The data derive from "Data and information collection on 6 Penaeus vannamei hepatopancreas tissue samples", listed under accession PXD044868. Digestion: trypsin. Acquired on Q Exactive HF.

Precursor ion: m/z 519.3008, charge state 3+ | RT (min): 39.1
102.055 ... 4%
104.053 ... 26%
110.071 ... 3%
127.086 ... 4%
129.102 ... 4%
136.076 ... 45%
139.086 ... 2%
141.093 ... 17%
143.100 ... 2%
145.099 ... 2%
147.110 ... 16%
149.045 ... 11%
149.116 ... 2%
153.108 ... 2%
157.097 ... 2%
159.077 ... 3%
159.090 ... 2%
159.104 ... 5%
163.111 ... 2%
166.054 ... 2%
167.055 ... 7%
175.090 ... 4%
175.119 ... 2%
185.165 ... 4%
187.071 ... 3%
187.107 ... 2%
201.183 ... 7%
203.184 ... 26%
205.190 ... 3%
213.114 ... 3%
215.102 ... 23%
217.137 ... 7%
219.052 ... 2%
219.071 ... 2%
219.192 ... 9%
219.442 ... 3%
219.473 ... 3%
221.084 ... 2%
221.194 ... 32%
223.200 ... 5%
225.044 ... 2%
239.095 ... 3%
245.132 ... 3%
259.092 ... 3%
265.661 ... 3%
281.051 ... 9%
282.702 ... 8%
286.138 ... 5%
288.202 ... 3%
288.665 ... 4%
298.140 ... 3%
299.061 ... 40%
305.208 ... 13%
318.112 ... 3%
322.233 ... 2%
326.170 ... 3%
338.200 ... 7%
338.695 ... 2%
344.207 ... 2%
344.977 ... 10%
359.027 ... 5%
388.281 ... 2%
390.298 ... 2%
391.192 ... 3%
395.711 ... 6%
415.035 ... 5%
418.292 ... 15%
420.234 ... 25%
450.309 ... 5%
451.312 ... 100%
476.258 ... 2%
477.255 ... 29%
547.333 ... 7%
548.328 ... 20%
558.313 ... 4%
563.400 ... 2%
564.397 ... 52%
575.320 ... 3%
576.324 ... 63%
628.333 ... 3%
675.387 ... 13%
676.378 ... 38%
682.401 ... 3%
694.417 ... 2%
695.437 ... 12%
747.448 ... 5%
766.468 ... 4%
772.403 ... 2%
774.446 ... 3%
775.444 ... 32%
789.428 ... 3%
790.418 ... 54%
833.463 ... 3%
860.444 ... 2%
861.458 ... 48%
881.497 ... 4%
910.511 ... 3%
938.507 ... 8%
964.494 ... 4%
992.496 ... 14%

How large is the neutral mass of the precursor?
The neutral mass is 1554.881 Da, from (m/z − 1.00728) × 3.

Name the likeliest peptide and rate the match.
[+304.2054]-DGVVDAMIK[+304.2054] - very strong

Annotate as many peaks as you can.
104.053 immonium M, 129.102 internal GV-CO, 157.097 internal GV, 159.077 internal DA-CO, 187.071 internal DA, 187.107 internal VD-CO, 215.102 internal VD, 217.137 internal MI-CO, 245.132 internal MI, 282.702 y2 2+, 286.138 internal VDA, 305.208 whole tag, 420.234 b1, 451.312 y1, 477.255 b2, 548.328 a3, 558.313 b3-H2O, 564.397 y2, 576.324 b3, 675.387 b4, 695.437 y3, 766.468 y4, 772.403 b5-H2O, 790.418 b5, 833.463 a6, 861.458 b6, 881.497 y5, 964.494 a7, 992.496 b7

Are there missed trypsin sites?
No missed sites.

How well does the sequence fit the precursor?
Computed m/z 519.3040, giving -6.1 ppm error.

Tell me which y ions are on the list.
y1, y2, y3, y4 and y5.

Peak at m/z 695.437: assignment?
At m/z 695.437 the ion is y3, which denotes the last 3 residues (MIK), charge 1+.